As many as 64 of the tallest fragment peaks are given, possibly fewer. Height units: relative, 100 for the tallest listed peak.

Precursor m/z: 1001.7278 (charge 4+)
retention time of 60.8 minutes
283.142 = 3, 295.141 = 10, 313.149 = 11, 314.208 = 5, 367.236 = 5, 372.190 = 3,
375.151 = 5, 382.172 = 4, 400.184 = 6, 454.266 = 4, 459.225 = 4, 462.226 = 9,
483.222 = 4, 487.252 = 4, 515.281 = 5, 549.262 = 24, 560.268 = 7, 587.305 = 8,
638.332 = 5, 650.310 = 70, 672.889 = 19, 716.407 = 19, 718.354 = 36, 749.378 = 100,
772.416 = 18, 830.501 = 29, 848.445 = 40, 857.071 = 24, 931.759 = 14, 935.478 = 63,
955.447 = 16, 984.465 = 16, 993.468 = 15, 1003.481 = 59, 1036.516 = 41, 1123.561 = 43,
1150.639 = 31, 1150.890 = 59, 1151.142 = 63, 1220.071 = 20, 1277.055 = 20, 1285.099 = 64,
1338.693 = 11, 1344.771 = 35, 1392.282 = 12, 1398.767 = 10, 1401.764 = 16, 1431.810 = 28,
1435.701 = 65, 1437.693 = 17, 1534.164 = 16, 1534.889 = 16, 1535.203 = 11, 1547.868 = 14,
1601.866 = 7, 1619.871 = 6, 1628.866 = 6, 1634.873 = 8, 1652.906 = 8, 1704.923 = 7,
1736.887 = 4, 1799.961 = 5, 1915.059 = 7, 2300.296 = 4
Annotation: 462.226 is y(4); 549.262 is y(5) +S; 650.310 is y(6) +T; 749.378 is y(7) +V; 848.445 is y(8) +V; 935.478 is y(9) +S; 1036.516 is y(10) +T; 1123.561 is y(11) +S; 1435.701 is y(15); 718.354 is y(15)(2+); 483.222 is b(9)(2+); 1285.099 is b(24)(2+); 857.071 is b(24)(3+); 1535.203 is b(30)(2+); 313.149 is int PGSA; 367.236 is int PVGI; 375.151 is int SSEA; 400.184 is int PGSAS
Possible identities:
1) ALMGSFDDKVEDHGVVM[+15.9949]SHPVGIMPGSASTSVVTSSEAR (confidence 50%)
2) ALMGSFDDKVEDHGVVMSHPVGIM[+15.9949]PGSASTSVVTSSEAR (confidence 30%)
3) ALM[+15.9949]GSFDDKVEDHGVVMSHPVGIMPGSASTSVVTSSEAR (confidence 5%)
The fragments leave the site open.
Organism: Mus musculus
Observed mass: 4002.882 Da

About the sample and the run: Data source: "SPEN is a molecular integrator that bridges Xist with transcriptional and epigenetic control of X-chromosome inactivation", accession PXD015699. Origin (species): Mus musculus. Experimental condition: material: nuclear extract; extract: GFP-trap immunoprecipitate. Enzyme used for proteolysis: trypsin. These are HCD spectra acquired on Q Exactive HF-X.